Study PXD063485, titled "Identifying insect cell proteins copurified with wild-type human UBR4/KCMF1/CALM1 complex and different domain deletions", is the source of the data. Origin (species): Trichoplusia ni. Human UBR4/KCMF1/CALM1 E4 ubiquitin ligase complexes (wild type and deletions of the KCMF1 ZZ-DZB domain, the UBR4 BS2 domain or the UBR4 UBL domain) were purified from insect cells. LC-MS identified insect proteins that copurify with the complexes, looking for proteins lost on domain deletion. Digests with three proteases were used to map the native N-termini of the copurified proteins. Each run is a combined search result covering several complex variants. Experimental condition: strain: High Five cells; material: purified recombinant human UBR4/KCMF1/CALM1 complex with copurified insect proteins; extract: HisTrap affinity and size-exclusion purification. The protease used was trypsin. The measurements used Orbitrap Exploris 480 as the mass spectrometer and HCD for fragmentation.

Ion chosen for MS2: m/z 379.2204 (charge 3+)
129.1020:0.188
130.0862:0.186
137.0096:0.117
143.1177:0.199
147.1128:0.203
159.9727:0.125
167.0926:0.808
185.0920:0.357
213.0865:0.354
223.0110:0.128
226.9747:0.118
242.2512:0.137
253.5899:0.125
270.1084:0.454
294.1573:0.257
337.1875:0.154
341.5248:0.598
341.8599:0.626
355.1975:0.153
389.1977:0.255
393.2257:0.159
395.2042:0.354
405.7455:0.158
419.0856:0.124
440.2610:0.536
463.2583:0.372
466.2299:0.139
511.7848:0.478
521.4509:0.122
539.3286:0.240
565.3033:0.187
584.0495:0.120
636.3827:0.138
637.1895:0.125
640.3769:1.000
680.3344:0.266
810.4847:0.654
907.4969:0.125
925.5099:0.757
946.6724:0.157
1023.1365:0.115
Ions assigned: 147.11 y1+ | 440.26 y3+ | 539.33 y4+ | 640.38 y5+ | 810.48 y7+ | 405.75 y7++ | 925.51 y8+ | 463.26 y8++ | 511.78 y9++ | 341.52 y9+++ | 129.10 y1-H2O+ | 130.09 y1-NH3+ | 907.50 y8-H2O+ | 270.11 internal PDG | 393.23 internal VH(cam)V | 395.20 internal TVH(cam) | 341.86 y9+++ isotope
Proposed peptides: {"IPDGLTVH(cam)VK": "75%", "something else": "25%"}
Precursor neutral mass: 1134.639 Da